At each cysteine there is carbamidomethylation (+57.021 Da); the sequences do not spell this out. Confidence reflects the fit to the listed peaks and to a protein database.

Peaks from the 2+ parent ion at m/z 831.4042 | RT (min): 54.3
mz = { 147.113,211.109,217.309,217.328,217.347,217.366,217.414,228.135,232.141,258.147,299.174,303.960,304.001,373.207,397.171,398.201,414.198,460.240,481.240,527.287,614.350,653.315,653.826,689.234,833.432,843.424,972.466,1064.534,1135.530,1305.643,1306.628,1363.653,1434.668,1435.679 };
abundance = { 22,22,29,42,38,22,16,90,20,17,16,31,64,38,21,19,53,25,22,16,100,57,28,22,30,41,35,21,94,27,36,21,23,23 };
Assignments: y1+ = 147.113; b2-NH3+ = 211.109; b2+ = 228.135; y2-NH3+ = 258.147; b3+ = 299.174; b4-NH3+ = 397.171; b4+ = 414.198; b5+ = 527.287; y5+ = 614.350; y7+ = 843.424; y8+ = 972.466; y9+ = 1135.530; y11+ = 1363.653; y12+ = 1434.668; y12+ iso1 = 1435.679
Likeliest peptide: LNADIYENDPELQK (almost certain)
Mods: none | Share of listed intensity explained: 50% | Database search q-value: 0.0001 | Protein match: Acireductone dioxygenase (adi1, Q6PBX5) | Taxon: Danio rerio | Measured neutral mass: 1660.794 Da

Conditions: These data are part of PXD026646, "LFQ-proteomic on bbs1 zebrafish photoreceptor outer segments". The sample comes from Danio rerio. Experimental condition: material: photoreceptor outer segments (retina); genotype: bbs1 knockout; time: adult, 5 months; extract: sucrose gradient enriched outer segments. The digestion used trypsin. The instrument in this experiment was Q Exactive HF; ions were fragmented by HCD.